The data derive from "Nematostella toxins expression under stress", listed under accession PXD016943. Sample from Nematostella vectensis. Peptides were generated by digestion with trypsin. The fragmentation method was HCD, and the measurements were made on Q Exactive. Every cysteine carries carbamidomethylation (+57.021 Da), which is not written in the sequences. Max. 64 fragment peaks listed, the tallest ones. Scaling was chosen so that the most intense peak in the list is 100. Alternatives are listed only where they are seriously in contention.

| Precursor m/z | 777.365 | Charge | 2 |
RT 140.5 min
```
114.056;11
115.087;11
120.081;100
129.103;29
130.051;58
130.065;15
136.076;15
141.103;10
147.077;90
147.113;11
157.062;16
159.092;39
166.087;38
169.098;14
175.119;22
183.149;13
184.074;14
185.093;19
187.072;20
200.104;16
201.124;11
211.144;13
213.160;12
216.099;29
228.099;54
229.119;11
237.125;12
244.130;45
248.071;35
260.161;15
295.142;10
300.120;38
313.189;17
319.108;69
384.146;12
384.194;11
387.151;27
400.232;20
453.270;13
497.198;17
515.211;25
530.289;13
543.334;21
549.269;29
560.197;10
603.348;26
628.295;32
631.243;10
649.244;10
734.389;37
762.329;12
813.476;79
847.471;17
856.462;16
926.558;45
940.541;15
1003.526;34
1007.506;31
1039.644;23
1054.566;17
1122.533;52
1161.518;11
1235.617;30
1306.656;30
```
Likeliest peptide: SCALDCIMSLLDR
Confidence: 0.99
Modified residues: only the fixed ones | Chemical formula: C62H108N18O22S3 | Bond coverage: 8 of 12 | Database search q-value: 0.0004 | Protein: Maestro heat-like repeat-containing protein family member 1 (NEMVEDRAFT_v1g89449, A7RPZ1) | Location: 1122-1134 | Organism: Nematostella vectensis | Specificity: one end was not made by the enzyme | Residues the ladder does not order: S1-C2, S9-D12
Assignments: 319.108 -> b3, 1122.533 -> y9, 734.389 -> y6, 248.071 -> b2, 1007.506 -> y8, 1235.617 -> y10, 1306.656 -> y11, 603.348 -> y5, 175.119 -> y1, 847.471 -> y7